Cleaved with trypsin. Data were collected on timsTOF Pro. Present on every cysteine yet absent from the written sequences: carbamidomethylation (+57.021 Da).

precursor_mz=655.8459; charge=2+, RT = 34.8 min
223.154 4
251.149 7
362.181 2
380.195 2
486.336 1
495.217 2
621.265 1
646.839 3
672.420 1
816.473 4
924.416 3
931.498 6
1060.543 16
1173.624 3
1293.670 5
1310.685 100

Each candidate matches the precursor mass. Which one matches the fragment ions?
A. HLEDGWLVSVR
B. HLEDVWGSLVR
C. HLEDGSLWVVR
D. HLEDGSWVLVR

Which one? D, HLEDGSWVLVR. Match counts for b and y ions: 7 for A, 8 for B, 8 for C and 10 for D.

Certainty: confident, 99%
Marked peaks: 486.34 -> y4, 672.42 -> y5, 816.47 -> y7, 931.50 -> y8, 1060.54 -> y9, 1173.62 -> y10, 251.15 -> b2, 380.20 -> b3, 495.22 -> b4, 924.42 -> b8, 362.18 -> b3-18, 621.27 -> b6-18, 223.15 -> a2, 646.84 -> precursor-18^2+, 1310.69 -> precursor